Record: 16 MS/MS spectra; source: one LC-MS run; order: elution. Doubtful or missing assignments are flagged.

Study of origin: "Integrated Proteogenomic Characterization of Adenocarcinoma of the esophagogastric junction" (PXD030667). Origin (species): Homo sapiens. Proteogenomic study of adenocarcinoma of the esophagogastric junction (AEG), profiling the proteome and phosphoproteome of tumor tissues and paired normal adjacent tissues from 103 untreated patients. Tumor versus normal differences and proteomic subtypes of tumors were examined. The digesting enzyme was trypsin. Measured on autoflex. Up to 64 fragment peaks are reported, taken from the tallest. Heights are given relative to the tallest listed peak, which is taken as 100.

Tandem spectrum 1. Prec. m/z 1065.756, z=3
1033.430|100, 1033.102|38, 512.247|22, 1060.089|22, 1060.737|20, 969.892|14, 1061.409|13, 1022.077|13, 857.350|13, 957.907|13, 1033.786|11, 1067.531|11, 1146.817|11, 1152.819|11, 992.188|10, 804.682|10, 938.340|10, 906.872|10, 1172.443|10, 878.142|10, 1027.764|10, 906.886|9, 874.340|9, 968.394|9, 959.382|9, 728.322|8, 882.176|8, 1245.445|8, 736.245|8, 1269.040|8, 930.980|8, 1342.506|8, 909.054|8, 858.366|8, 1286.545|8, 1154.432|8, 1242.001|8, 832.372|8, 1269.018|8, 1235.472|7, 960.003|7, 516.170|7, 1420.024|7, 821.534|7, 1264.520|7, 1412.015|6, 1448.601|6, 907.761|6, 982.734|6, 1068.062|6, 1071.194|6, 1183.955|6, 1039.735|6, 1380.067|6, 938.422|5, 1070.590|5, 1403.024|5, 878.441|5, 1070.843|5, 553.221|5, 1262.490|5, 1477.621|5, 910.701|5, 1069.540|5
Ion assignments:
1033.430  parent-H3PO4+++ iso1
1033.102  parent-H3PO4+++
512.247  y4
1060.089  parent-NH3+++
857.350  b15++
906.886  b16++
874.340  y15++
728.322  y6
1342.506  b24++
1448.601  b13
1262.490  b11
Top hit: NKDQSEQETSDADQHVTSNAS(+79.97)DSESSYR - 0.35; alternatively NKDQSEQETSDADQHVTS(+79.97)NASDSESSYR - 0.20
The fragments leave the site open.

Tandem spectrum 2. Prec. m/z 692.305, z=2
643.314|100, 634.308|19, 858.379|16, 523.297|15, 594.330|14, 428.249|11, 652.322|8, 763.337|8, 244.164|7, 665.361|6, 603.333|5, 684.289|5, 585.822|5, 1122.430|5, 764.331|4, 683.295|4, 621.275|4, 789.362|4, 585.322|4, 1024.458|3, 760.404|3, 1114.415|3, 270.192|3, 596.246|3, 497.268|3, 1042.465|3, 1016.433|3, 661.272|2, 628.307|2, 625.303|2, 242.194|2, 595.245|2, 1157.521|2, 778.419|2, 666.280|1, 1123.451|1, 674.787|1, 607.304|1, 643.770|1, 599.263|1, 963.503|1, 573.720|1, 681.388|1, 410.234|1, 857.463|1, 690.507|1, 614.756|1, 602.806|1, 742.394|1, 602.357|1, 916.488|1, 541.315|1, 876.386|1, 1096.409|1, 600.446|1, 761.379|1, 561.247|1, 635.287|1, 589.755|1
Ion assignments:
643.314  parent-H3PO4++
858.379  b8-H3PO4
523.297  b5-H3PO4
428.249  y4
763.337  y7
244.164  y2
665.361  y7-H3PO4
1122.430  b10-H2O
683.295  parent-H2O++
621.275  b5
789.362  b7
1114.415  y10
270.192  b2
497.268  y5-H3PO4
1042.465  b10-H3PO4
1016.433  y10-H3PO4
242.194  a2
595.245  y5
666.280  y6
410.234  y4-H2O
1096.409  y10-H2O
Top hit: RLPSS(+79.97)PAS(+79.97)PSPK - 0.65; alternatively RLPSS(+79.97)PASPS(+79.97)PK - 0.20; alternatively RLPS(+79.97)SPAS(+79.97)PSPK - 0.10
The fragments leave the site open.
Protein match: Band 4.1-like protein 1 (EPB41L1, Q9H4G0)

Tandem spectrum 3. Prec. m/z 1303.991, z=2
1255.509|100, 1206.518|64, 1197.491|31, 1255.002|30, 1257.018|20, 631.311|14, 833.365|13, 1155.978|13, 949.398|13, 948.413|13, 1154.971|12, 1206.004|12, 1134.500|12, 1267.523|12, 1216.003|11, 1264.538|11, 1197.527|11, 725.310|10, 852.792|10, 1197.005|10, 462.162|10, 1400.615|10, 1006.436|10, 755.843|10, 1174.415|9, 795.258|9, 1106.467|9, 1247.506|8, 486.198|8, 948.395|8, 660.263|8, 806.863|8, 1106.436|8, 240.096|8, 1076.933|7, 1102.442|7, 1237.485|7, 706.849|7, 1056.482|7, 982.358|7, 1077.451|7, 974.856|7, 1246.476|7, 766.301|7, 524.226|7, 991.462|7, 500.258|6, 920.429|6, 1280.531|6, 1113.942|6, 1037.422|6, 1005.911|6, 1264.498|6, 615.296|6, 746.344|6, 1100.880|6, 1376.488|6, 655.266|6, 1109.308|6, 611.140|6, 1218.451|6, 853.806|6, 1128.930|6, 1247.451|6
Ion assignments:
1255.002  parent-H3PO4++
631.311  y5
833.365  y7
1154.971  y20-H3PO4++
1134.500  y10
1400.615  y12
948.395  y8
1246.476  b11-H3PO4
746.344  y6
1100.880  b19-H2O++
Top hit: AESIS(+79.97)S(+79.97)DEEVHESVDSDNQQNK - 0.30; alternatively AES(+79.97)ISS(+79.97)DEEVHESVDSDNQQNK - 0.30; alternatively AES(+79.97)IS(+79.97)SDEEVHESVDSDNQQNK - 0.25
The fragments leave the site open.
Protein match: Zinc fingers and homeoboxes protein 1 (ZHX1, Q9UKY1)

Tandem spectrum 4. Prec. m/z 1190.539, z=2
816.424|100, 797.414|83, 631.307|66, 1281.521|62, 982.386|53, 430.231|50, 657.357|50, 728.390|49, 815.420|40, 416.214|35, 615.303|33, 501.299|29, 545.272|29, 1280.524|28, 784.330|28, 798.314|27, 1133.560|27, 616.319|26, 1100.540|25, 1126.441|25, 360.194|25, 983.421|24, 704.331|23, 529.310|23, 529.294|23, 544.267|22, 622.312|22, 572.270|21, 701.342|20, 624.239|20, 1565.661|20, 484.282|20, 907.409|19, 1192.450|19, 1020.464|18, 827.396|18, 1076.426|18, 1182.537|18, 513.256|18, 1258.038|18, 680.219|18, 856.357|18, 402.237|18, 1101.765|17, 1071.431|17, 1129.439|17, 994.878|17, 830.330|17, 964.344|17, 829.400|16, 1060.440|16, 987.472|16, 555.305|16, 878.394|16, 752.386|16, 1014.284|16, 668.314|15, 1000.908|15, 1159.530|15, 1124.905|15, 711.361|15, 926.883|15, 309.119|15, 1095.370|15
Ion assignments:
797.414  b9-H2O
631.307  y6
982.386  y9
430.231  b5
657.357  b7
728.390  b8
815.420  b9
501.299  a6
1280.524  y13
798.314  y7
1100.540  b12
1126.441  y11
360.194  y3
529.294  b6
1565.661  y16
1182.537  y13-H3PO4
711.361  b8-NH3
Top hit: ALSSAVQASPTSPGGSPSS(+79.97)PSSGQR - 0.80; alternatively ALSSAVQASPTSPGGSPS(+79.97)SPSSGQR - 0.05
The fragments leave the site open.
Protein match: Histone-lysine N-methyltransferase 2A (KMT2A, Q03164)

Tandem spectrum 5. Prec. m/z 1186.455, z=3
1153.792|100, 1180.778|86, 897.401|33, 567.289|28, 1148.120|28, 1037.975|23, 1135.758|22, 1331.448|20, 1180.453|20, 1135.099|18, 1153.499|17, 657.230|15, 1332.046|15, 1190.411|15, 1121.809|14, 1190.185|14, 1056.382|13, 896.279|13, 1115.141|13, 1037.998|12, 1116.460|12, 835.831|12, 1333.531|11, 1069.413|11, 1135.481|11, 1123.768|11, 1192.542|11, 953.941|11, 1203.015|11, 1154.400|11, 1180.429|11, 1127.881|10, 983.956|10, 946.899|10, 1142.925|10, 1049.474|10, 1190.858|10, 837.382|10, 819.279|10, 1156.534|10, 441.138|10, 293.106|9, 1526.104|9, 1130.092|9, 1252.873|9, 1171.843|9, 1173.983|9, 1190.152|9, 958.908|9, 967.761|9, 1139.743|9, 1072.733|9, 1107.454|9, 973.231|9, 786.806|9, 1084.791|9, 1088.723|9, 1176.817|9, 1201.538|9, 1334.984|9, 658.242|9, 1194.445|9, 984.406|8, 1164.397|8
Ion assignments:
1153.792  parent-H3PO4+++
1180.778  parent-NH3+++
567.289  y10++
1180.453  parent-H2O+++
1153.499  y21-H3PO4++
1056.382  b10-H3PO4
896.279  b8
1116.460  y19++
1173.983  y20++
958.908  y16++
1107.454  y19-H2O++
Top hit: GPTSS(+79.97)PC(+57.02)EEEGDEGEEDRTS(+79.97)DLRDEASSVTR - 0.20; alternatively GPTSS(+79.97)PC(+57.02)EEEGDEGEEDRT(+79.97)SDLRDEASSVTR - 0.05; alternatively GPTS(+79.97)SPC(+57.02)EEEGDEGEEDRTS(+79.97)DLRDEASSVTR - 0.05; alternatively GPTSS(+79.97)PC(+57.02)EEEGDEGEEDRTSDLRDEASS(+79.97)VTR - 0.05
The fragments leave the site open.

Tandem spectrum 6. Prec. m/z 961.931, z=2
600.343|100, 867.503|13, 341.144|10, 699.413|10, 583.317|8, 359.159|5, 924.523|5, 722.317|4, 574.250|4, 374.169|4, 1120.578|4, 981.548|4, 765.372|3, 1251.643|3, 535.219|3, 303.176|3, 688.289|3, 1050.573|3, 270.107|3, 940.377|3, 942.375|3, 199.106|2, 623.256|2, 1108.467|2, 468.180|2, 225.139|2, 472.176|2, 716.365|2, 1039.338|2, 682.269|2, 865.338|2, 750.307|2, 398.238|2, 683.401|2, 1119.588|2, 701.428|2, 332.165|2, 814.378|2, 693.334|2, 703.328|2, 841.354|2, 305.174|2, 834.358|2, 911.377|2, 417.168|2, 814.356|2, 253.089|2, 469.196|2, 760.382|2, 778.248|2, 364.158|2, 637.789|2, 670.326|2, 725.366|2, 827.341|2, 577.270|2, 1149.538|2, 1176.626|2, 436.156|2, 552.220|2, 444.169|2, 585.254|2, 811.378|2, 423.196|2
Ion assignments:
600.343  y5
867.503  y8
341.144  b4-H2O
699.413  y6
583.317  y5-NH3
359.159  b4
924.523  y9
574.250  b6
374.169  int SSAQ
981.548  y10
1251.643  y14-H3PO4
303.176  y2
688.289  b8
1050.573  y11-H3PO4
270.107  b3-H2O
199.106  int PT
1039.338  b12-NH3
Top hit: (+42.01)-ASSAQSGGSS(+79.97)GGPAVPTVQR - 0.70; alternatively (+42.01)-ASSAQSGGS(+79.97)SGGPAVPTVQR - 0.30
The fragments leave the site open.
Protein match: Staphylococcal nuclease domain-containing protein 1 (SND1, Q7KZF4)

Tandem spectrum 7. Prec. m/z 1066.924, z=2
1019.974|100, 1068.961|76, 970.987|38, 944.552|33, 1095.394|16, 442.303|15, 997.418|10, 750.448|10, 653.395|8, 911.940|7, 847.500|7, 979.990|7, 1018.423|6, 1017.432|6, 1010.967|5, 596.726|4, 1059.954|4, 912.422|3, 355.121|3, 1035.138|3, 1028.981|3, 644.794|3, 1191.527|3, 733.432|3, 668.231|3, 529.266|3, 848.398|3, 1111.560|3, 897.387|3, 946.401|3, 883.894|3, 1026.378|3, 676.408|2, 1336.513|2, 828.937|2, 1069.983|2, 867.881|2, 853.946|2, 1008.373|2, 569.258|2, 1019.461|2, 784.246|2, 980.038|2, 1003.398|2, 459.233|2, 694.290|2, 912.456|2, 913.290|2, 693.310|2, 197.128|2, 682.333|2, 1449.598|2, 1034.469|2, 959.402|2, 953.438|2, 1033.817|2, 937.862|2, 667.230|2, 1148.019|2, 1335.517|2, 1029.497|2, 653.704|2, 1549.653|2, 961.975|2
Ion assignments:
529.266  y5
1336.513  y12 iso1
959.402  y9
667.230  b6-H2O
1335.517  y12
1549.653  y14
Top hit: S(+79.97)SSEITLSEC(+57.02)DAEDAGEPR - 0.50

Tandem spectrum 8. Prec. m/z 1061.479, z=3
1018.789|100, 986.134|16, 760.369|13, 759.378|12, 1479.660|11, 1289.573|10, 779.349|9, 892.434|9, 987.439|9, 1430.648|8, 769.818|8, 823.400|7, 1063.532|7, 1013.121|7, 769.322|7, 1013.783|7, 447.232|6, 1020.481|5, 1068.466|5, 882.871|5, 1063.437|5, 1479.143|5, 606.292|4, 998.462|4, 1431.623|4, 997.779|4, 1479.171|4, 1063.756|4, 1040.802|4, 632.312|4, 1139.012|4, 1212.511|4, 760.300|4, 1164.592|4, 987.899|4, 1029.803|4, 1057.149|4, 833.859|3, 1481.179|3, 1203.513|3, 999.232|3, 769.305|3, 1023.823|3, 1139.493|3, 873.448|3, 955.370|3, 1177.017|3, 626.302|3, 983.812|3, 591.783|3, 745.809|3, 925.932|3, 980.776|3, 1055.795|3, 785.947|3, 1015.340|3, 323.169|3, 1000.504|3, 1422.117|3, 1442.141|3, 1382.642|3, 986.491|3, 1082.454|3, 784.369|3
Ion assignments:
1018.789  y31+++
760.369  b9
759.378  y16++
779.349  y9
892.434  y10
1430.648  y29++
769.818  b16++ iso1
823.400  y17++
769.322  b16++
447.232  y5
606.292  b7
1431.623  b30-H2O++
1479.171  y30++
632.312  y8
1203.513  y24-NH3++
873.448  b10
1055.795  parent-NH3+++
323.169  b4
1422.117  y29-NH3++
784.369  b17-H3PO4++
Top hit: GAPPPGEPGLSHS(+79.97)GSEQPEQTGLLM(+15.99)GGASGGAR - 0.35; alternatively GAPPPGEPGLS(+79.97)HSGSEQPEQTGLLM(+15.99)GGASGGAR - 0.30; alternatively GAPPPGEPGLSHSGS(+79.97)EQPEQTGLLM(+15.99)GGASGGAR - 0.25
The fragments leave the site open.
Protein match: Basal cell adhesion molecule (BCAM, P50895)

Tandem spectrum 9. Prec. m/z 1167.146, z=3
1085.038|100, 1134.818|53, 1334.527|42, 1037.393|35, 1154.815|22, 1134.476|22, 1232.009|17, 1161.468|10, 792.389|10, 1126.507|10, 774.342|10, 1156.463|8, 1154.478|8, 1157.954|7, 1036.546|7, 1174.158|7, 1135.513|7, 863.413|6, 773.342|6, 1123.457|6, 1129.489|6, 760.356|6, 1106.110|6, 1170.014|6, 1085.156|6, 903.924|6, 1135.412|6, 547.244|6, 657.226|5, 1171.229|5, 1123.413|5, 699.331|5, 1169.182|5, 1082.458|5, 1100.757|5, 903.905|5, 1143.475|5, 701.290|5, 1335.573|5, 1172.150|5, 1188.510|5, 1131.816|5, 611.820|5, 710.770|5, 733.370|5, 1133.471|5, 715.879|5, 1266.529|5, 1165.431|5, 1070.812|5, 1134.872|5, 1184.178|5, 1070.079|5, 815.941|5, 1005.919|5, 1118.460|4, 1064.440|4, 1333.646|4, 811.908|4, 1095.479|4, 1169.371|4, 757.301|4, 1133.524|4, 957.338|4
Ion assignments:
1134.818  parent-H3PO4+++ iso1
1334.527  y22++
1037.393  y8
1134.476  parent-H3PO4+++
1232.009  b21++
1161.468  parent-NH3+++
1156.463  y19++
773.342  y6
1135.412  y9-NH3
547.244  y4
903.905  b16-NH3++
701.290  b6
1188.510  b10
Top hit: ALEEEEMEQVGQAEHLEEEHDPS(+79.97)PEEQDR - 0.60

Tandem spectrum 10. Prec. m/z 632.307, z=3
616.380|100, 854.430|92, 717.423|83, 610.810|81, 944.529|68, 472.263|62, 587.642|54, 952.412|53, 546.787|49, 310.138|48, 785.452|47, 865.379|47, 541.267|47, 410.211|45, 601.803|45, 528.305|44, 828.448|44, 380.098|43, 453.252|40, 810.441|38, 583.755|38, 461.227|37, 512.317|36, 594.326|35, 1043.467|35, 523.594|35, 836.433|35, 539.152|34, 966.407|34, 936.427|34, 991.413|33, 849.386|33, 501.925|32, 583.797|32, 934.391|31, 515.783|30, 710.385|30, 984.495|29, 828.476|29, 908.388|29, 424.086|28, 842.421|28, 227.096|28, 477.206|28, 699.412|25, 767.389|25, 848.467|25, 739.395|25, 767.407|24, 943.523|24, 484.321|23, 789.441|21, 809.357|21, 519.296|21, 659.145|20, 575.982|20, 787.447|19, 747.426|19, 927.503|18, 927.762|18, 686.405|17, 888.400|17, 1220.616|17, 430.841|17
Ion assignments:
616.380  y5
854.430  b8-H3PO4
717.423  y6
472.263  y8++
952.412  b8
865.379  b7
828.448  y7-H2O
512.317  b4
934.391  b8-H2O
515.783  y9++
710.385  b6-H3PO4
699.412  y6-H2O
767.407  b7-H3PO4
943.523  y8
484.321  a4
Top hit: LRLES(+79.97)EGSPETLTNLR - 0.90
Theoretical neutral mass: 1893.9197 Da
Explained intensity: 30%
Protein match: Very-long-chain (3R)-3-hydroxyacyl-CoA dehydratase 3 (HACD3, Q9P035)

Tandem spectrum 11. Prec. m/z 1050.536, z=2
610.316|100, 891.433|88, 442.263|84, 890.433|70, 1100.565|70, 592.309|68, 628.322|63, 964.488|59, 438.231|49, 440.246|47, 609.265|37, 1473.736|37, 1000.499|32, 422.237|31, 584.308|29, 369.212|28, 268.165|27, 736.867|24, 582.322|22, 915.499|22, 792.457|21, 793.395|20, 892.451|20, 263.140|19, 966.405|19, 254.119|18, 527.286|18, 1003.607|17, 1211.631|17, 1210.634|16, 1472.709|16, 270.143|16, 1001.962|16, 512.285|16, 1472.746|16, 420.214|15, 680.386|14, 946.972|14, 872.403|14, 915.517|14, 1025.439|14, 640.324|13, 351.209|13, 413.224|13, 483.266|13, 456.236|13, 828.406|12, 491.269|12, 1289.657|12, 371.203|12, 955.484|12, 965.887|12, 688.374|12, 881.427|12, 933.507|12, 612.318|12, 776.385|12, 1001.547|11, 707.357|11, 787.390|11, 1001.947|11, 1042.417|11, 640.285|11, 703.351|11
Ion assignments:
610.316  b7-H2O
442.263  y4
890.433  y8
1100.565  y10
592.309  y11-H2O++
628.322  b7
964.488  y19++
440.246  b5
609.265  y5
1000.499  b11
422.237  b5-H2O
369.212  b4
268.165  int APV
736.867  y14++
915.499  y19-H3PO4++
792.457  y8-H3PO4
793.395  y7
527.286  b6
1211.631  b13 iso1
1210.634  b13
270.143  b3
1472.746  y14
351.209  b4-H2O
1289.657  b14-H2O
955.484  y19-H2O++
881.427  b10-H2O
1001.547  parent-H3PO4++
707.357  b8-H2O
787.390  y15++
Top hit: TAPVASTPSSTPIPALS(+79.97)PPTK - 0.99
Theoretical neutral mass: 2099.0552 Da
Explained intensity: 60%
Protein match: Pogo transposable element with ZNF domain (POGZ, Q7Z3K3)

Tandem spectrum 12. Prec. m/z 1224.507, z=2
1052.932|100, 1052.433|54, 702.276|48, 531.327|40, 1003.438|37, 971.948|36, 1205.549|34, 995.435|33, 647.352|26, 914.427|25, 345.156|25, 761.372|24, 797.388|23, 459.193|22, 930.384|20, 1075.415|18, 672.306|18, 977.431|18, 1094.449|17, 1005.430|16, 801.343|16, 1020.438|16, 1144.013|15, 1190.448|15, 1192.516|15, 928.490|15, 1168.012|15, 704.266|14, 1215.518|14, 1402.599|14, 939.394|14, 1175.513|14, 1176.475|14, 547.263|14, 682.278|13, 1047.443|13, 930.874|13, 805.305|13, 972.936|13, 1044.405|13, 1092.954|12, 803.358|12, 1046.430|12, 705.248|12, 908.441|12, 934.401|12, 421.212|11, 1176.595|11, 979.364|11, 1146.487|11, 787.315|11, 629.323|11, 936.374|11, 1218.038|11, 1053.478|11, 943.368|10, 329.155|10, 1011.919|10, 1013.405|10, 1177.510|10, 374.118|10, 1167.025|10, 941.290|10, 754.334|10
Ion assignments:
1052.932  y17++ iso1
1052.433  y17++
702.276  int PETMNE
531.327  y4
1003.438  y17-H3PO4++
1205.549  y10-H3PO4
345.156  b3
761.372  y6
459.193  int PETM
930.384  y15-H2O++
1075.415  y8
672.306  b6
977.431  y8-H3PO4
1020.438  y17-CH4SO++
1190.448  y9
1192.516  parent-CH4SO++
1215.518  parent-H2O++
1402.599  y11
939.394  y15++
1175.513  parent-H3PO4++
1047.443  b9 iso1
930.874  y15-NH3++
1092.954  y18-H2O++
803.358  b7
1046.430  b9
629.323  y5-NH3
Top hit: MNVPETMNEVLDM(+15.99)S(+79.97)DDEVRK - 0.99
Theoretical neutral mass: 2447.0056 Da
Explained intensity: 54%
Protein match: Ankyrin-3 (ANK3, Q12955)

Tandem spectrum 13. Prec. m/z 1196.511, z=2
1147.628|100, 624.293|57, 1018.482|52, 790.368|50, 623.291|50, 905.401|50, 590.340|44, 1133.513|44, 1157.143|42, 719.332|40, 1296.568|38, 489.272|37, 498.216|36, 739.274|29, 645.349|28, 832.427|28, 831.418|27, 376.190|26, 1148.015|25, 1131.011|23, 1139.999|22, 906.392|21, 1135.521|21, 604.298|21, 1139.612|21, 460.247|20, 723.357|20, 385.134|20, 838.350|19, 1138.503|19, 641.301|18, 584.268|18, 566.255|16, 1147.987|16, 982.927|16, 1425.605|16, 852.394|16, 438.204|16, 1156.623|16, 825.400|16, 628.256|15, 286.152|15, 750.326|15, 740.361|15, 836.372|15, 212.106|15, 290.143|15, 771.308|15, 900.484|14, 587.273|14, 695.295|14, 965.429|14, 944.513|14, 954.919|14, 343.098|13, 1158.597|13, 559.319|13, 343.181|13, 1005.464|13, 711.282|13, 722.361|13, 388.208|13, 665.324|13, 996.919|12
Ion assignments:
1018.482  y9
790.368  y7
905.401  y8
1133.513  y10
719.332  y6
1296.568  y11
489.272  y4
739.274  b6
376.190  y3
604.298  y5
838.350  b7
641.301  b6-H3PO4
1425.605  y12
286.152  b2
740.361  b7-H3PO4
587.273  y5-NH3
711.282  a6
Top hit: VWTS(+79.97)GQVEEYDLDADDINSR - 0.65; alternatively VWT(+79.97)SGQVEEYDLDADDINSR - 0.35
The fragments leave the site open.
Protein match: Aquaporin-1 (AQP1, P29972)

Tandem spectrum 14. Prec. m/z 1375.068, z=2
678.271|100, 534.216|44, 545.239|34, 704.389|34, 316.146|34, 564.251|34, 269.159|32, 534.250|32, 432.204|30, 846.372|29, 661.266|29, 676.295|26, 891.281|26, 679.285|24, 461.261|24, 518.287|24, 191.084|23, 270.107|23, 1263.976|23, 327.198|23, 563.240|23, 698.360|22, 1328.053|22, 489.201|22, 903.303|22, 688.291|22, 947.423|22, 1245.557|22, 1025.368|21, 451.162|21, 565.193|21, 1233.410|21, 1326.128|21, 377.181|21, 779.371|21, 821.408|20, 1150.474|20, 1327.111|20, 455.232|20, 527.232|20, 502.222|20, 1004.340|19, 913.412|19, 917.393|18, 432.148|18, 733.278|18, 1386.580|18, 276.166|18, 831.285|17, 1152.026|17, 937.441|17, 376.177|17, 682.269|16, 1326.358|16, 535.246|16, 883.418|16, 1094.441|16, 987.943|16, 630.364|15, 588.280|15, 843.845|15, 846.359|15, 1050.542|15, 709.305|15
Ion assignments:
678.271  b7
545.239  b6-H2O
704.389  y6
316.146  int SLD
846.372  b9
518.287  y4
563.240  b6
1150.474  y21++
432.148  b5-H2O
1386.580  b15-H2O
276.166  y2
535.246  a6
Top hit: SGSMSLDPAVADGSES(+79.97)ETEDSVLETR - 0.40; alternatively SGSMSLDPAVADGSESET(+79.97)EDSVLETR - 0.30; alternatively SGSMSLDPAVADGS(+79.97)ESETEDSVLETR - 0.20
The fragments leave the site open.
Protein match: Ecotropic viral integration site 5 protein homolog (EVI5, O60447)

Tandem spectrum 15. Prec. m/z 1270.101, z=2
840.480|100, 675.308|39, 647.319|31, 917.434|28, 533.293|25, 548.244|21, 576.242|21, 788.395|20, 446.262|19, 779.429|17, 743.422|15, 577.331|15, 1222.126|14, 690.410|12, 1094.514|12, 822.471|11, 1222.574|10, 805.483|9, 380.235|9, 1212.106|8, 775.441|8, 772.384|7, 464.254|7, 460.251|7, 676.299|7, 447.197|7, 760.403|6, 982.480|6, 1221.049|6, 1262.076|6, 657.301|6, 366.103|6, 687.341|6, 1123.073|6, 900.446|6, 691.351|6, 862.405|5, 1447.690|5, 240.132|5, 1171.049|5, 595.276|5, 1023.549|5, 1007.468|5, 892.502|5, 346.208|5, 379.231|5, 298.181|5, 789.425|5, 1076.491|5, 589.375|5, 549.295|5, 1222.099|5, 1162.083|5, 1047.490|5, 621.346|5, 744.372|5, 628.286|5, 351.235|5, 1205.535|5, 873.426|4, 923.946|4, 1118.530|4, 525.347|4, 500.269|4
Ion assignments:
840.480  y8
675.308  b6
647.319  a6
917.434  b8
533.293  y5
548.244  a5
576.242  b5
788.395  b7
446.262  y4
743.422  y7
577.331  b6-H3PO4
690.410  b7-H3PO4
1094.514  y10
822.471  y8-H2O
1222.574  y11
676.299  y12++
760.403  a7
982.480  y18++
657.301  b6-H2O
366.103  b3
687.341  int PS(+79.97)PLVL
1447.690  y13-NH3
1171.049  y21++
1007.468  y9
1076.491  y10-H2O
1205.535  y11-NH3
923.946  y17-H2O++
Top hit: TPS(+79.97)PLVLEGTIEQSS(+79.97)PPLSPTTK - 0.70; alternatively T(+79.97)PSPLVLEGTIEQSS(+79.97)PPLSPTTK - 0.25
The fragments leave the site open.
Protein match: Lymphocyte-specific protein 1 (LSP1, P33241)

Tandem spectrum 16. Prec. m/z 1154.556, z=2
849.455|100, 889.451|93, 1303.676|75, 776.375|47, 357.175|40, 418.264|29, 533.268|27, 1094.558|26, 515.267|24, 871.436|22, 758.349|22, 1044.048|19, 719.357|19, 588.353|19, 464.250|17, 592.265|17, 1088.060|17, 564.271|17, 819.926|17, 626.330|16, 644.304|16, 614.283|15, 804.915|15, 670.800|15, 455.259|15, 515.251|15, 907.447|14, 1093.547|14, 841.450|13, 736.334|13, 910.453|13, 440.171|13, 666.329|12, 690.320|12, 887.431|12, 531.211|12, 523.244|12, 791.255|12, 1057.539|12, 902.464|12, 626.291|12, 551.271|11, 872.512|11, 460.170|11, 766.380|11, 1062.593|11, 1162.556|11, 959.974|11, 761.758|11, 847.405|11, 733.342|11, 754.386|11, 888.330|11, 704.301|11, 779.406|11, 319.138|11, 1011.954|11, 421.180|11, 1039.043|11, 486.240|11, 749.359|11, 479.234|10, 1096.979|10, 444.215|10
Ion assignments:
849.455  y17++
889.451  y9
1303.676  y13
776.375  y8
357.175  b3
418.264  y4
719.357  y7
907.447  b9-H3PO4
1093.547  y11
Top hit: DLQSS(+79.97)PPSLPLGFLGEGDAVTK - 0.80; alternatively DLQS(+79.97)SPPSLPLGFLGEGDAVTK - 0.10
The fragments leave the site open.
Protein match: Transcription factor SOX-13 (SOX13, Q9UN79)